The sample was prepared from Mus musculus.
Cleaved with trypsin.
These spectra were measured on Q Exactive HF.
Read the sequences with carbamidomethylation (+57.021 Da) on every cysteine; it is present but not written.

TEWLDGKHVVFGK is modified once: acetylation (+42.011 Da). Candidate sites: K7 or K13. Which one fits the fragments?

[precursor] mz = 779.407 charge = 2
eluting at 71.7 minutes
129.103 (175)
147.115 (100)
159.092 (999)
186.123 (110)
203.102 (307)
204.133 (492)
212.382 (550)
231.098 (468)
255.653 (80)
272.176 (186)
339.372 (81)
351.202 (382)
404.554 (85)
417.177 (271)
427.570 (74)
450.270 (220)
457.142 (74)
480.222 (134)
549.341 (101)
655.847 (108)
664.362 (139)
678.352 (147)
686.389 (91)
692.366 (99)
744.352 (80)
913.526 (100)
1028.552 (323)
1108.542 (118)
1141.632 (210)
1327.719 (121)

K7 is the modified position, so the peptide reads TEWLDGK(+42.01)HVVFGK. There is a fit between y2 at 204.133, y3 at 351.202 and y4 at 450.270 and K7, and none between y2 at 204.133, y3 at 351.202 and y4 at 450.270 and K13.

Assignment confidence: 99%
Fragment assignments:
129.103	y1-H2O
147.115	y1
159.092	imm W
186.123	y2-H2O
203.102	a2
204.133	y2
231.098	b2
351.202	y3
417.177	b3
450.270	y4
480.222	internal DGK(+42.01)H
549.341	y5
655.847	y11-NH3++
664.362	y11++
686.389	y6
913.526	y8
1028.552	y9
1108.542	b9
1141.632	y10
1327.719	y11